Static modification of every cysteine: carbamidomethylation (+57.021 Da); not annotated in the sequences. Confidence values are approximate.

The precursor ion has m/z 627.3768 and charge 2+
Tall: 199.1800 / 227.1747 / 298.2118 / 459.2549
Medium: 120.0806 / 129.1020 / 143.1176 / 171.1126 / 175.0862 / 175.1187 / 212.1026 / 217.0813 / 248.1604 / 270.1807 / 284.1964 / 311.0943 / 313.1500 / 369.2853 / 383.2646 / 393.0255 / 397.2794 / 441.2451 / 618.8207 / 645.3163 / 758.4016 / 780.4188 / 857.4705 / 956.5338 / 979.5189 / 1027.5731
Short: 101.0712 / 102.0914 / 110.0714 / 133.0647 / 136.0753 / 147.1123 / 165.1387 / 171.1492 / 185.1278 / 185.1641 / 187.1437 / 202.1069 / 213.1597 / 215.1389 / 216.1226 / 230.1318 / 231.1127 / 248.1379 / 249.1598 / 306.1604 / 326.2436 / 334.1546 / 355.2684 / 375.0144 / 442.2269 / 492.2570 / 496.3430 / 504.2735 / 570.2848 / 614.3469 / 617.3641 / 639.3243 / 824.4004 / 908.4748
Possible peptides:
1. LIAVVLGEPNTK (high, 99%)
Modifications: none | Formula: C57H100N14O17 | Theoretical neutral mass: 1252.7391 Da | Intensity explained: 71% | Backbone bonds with an ion: 8 of 11 | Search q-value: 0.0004 | Observed mass: 1252.739 Da
Peak labels: 147.11 (y1); 248.16 (y2); 459.25 (y4); 645.32 (y6); 758.40 (y7); 857.47 (y8); 956.53 (y9); 1027.57 (y10); 227.17 (b2); 298.21 (b3); 397.28 (b4); 496.34 (b5); 129.10 (y1-H2O); 441.25 (y4-H2O); 442.23 (y4-NH3); 570.28 (y5-H2O); 199.18 (a2); 369.29 (a4); 143.12 (int AV-CO); 171.11 (int AV); 185.13 (int IA); 185.16 (int VL-CO); 212.10 (int PN); 213.16 (int VL); 270.18 (int AVV); 284.20 (int IAV); 313.15 (int PNT); 383.26 (int IAVV)

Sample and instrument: Protein cleavage by trypsin. Mass spectrometer used: Q Exactive. Fragment peaks have been charge-reduced to 1+ wherever their charge could be determined.